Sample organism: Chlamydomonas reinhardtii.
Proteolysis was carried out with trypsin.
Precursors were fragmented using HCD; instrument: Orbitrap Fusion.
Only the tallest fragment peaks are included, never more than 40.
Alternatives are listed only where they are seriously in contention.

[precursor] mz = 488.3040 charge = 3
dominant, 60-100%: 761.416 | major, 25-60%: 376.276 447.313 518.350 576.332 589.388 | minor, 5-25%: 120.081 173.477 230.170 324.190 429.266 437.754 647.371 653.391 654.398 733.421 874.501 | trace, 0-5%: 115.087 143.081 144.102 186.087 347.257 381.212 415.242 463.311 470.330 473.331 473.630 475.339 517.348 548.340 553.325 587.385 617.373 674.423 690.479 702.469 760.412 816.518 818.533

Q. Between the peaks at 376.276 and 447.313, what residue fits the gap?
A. Observed difference: 71.037. Matching residue: alanine (A). Residue mass: 71.037.

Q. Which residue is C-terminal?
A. It is lysine (K).

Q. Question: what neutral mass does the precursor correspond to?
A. It is 1461.890 Da, since (m/z − 1.00728) × 3 gives that value.

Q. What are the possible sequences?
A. [TMT6plex]-AQFANIAAAK[TMT6plex]
ID confidence: 0.90

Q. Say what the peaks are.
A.
376.276  y(1) +K[TMT6plex]
447.313  y(2) +A
518.350  y(3) +A
589.388  y(4) +A
702.469  y(5) +I
816.518  y(6) +N
429.266  b(2) +[TMT6plex]-AQ
576.332  b(3) +F
647.371  b(4) +A
761.416  b(5) +N
874.501  b(6) +I
548.340  a(3)
733.421  a(5)
115.087  int AA-CO
143.081  int AA
186.087  int AN
120.081  immonium F
230.170  cleaved tag